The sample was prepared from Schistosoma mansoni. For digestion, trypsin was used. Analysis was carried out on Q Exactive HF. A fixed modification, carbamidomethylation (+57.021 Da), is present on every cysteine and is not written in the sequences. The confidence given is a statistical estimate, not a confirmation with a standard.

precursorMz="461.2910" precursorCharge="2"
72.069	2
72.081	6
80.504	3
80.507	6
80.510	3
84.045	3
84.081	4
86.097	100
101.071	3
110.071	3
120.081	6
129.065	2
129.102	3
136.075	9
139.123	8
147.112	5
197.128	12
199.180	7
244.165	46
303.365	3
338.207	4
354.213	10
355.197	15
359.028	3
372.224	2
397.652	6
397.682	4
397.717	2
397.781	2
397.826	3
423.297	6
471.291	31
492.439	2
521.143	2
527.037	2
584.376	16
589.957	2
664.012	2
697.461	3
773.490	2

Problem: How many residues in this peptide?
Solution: Length: 8 residues.

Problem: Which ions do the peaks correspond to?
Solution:
- y1 +K, 147.112
- y2 +P, 244.165
- y3 +Q, 372.224
- y4 +V, 471.291
- y5 +I, 584.376
- y6 +L, 697.461
- b3 +[Gln->pyro-Glu]-QIL, 338.207
- y1-H2O, 129.102
- y3-H2O, 354.213
- y3-NH3, 355.197
- a1, 84.045
- a2, 197.128
- imm. V, 72.081
- imm. K-NH3, 84.081
- imm. L/I, 86.097
- imm. Q, 101.071

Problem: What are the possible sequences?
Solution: [Gln->pyro-Glu]-QILIVQPK
Confidence: very strong
Lower-ranked matches: nothing close

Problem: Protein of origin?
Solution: Putative rhoptry associated membrane antigen (A0A3Q0KHA7), residues 869 to 876.

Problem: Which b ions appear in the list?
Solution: b3.